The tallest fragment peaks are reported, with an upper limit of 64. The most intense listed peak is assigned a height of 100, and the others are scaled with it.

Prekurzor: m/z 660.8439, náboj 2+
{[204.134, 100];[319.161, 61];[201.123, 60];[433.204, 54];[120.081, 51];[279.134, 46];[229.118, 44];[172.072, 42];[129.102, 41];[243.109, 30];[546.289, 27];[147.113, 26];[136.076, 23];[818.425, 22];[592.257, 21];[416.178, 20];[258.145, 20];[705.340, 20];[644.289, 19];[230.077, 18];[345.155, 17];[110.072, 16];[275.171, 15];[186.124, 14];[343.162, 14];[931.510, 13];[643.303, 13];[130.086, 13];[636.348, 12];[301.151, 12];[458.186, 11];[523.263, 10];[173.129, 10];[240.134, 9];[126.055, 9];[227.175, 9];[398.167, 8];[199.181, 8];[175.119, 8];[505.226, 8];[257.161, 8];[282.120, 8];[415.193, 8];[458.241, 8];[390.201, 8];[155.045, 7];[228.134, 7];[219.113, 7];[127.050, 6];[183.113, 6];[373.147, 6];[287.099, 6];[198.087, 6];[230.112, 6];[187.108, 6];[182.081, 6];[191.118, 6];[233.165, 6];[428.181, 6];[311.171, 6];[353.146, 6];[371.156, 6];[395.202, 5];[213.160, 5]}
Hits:
- GNAFLLLSDDQK	very strong, 99%
PTMs: none | Elemental formula: C58H93N15O20 | Calculated mass: 1319.6721 Da | Stretches of unproven order: G1-N2
Fragment matches:
y1	147.113
y2	275.171
y3	390.201
y4	505.226
y5	592.257
y6	705.340
y7	818.425
y8	931.510
b2	172.072
b3	243.109
y1-H2O	129.102
y1-NH3	130.086
y2-H2O	257.161
y2-NH3	258.145
b2-NH3	155.045
b4-NH3	373.147
imm(F)	120.081

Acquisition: The study covers Spodoptera frugiperda and Trichoplusia ni. Conditions of this sample: strain: Sf21; material: cells; extract: tryptic peptides, high pH reversed-phase prefractionated; method: MaxQuant Andromeda peak list, HCD FTMS. Enzyme: trypsin. The software merged each recognised isotope cluster into one peak at charge 1.